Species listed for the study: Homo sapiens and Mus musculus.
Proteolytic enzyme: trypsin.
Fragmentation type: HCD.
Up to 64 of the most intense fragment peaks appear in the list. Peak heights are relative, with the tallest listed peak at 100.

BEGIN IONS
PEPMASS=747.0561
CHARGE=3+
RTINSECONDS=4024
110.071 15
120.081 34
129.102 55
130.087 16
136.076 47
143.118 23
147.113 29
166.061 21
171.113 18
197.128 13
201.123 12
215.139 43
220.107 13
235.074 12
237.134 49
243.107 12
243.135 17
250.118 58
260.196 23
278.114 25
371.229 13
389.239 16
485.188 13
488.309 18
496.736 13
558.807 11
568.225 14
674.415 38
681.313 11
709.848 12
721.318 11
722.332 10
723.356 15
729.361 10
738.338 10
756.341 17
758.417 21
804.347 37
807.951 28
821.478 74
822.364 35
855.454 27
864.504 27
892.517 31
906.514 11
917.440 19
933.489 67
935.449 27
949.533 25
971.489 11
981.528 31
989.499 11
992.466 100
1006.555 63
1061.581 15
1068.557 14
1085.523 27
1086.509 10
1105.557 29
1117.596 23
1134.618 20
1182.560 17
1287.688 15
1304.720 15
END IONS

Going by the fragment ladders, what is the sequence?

For the precursor at m/z 747.0561 in charge state 3+, the neutral mass is 2238.146 Da.

y ions in order from the C-terminus, measured from water plus a proton (19.018):
y1 147.113: +128.095 = K
y2 260.196: +113.083 = L/I
y3 389.239: +129.043 = E
y4 488.309: +99.070 = V
y6 674.415: +186.106 = a gap that fits S + V (order open)
y7 821.478: +147.063 = F
y8 892.517: +71.039 = A
y9 1006.555: +114.038 = N
y10 1134.618: +128.063 = Q
y12 1304.720: +170.102 = a gap that fits A + V, or G + L/I (order open)
Last y ion to whole peptide (MH+): 934.43 = a gap (residues unknown)

b ladder, starting at 1.007 for a proton, read from the N-terminus:
b2 237.134: +236.127 = a gap that fits H + V (order open)
b(n) 721.318: +484.184 = a gap (residues unknown)
b(n) 822.364: +101.046 = T
b(n) 935.449: +113.085 = L/I
b(n) 992.466: +57.017 = G
b(n) 1105.557: +113.091 = L/I

Partial sequence: (236.127 Da)(484.184 Da)TLGLQNAF(186.106 Da)VELK. Any L could be I.

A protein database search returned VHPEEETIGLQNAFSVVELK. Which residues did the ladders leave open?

The gap of 236.127 is VH, calculated 236.127.
The gap of 484.184 is PEEE, calculated 484.181.
The gap of 186.106 is SV, calculated 186.100.
The peptide's calculated mass is 2238.153 Da.

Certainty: very strong
Fragment matches: 147.113 (y1 +K) | 260.196 (y2 +L) | 389.239 (y3 +E) | 488.309 (y4 +V) | 674.415 (y6 +SV) | 821.478 (y7 +F) | 892.517 (y8 +A) | 1006.555 (y9 +N) | 1134.618 (y10 +Q) | 1304.720 (y12 +GL) | 237.134 (b2 +VH) | 721.318 (b6) | 822.364 (b7 +T) | 935.449 (b8 +I) | 992.466 (b9 +G) | 496.736 (b9++) | 1105.557 (b10 +L) | 709.848 (b13++ +QNA) | 129.102 (y1-H2O) | 130.087 (y1-NH3) | 371.229 (y3-H2O) | 1117.596 (y10-NH3) | 558.807 (y10-H2O++) | 1287.688 (y12-NH3) | 804.347 (b7-H2O) | 917.440 (b8-H2O) | 143.118 (internal-IG-CO) | 171.113 (internal-IG) | 197.128 (internal-TI-H2O) | 215.139 (internal-TI) | 243.107 (internal-QN) | 243.135 (internal-EL) | 485.188 (internal-PEEE) | 110.071 (Imm-H) | 120.081 (Imm-F)